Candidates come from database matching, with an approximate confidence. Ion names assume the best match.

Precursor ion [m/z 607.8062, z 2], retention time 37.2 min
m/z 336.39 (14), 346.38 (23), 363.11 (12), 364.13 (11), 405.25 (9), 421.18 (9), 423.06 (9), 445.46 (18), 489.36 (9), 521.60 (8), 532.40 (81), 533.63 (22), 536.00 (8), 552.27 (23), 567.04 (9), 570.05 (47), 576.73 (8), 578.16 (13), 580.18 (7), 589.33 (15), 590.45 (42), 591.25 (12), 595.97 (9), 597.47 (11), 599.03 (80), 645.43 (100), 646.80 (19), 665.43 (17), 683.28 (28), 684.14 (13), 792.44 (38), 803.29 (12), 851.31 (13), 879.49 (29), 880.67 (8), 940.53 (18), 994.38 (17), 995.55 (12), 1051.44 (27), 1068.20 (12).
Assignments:
y3	346.38
y4	445.46
y5	532.40
y6	645.43
y7	792.44
y8	879.49
y9	994.38
b4	423.06
b5	570.05
b6	683.28
b9	940.53
b4-H2O	405.25
b5-H2O	552.27
b6-H2O	665.43
b8-H2O	851.31
y10 or b10-NH3	1051.44
precursor-H2O(2+)	599.03
b6+i	684.14
y8+i	880.67
y9+i	995.55
Putative peptide: YGDSFLSVAQK
Chance of being right: 99%
PTMs: none
Elemental formula: C55H83N13O18
Error: -0.0 ppm
Explained intensity: 70%
Bond coverage: 8 of 10
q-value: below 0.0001
Stretches of unproven order: Y1-G2, Q10-K11

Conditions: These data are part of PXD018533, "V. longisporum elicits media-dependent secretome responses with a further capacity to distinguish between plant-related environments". Organism(s): Verticillium longisporum. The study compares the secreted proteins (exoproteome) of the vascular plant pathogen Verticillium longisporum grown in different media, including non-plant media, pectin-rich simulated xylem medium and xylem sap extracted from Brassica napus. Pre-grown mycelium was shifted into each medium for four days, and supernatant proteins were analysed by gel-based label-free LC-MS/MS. The sample: strain: Vl43; material: culture supernatant (exoproteome); medium: simulated xylem medium; time: 4 days in test medium after 4 days pre-culture. The peptides come from proteins digested with trypsin. Instrument: LTQ Orbitrap Velos (fragmentation by CID). The fragment scans are low resolution (about ±0.5 m/z).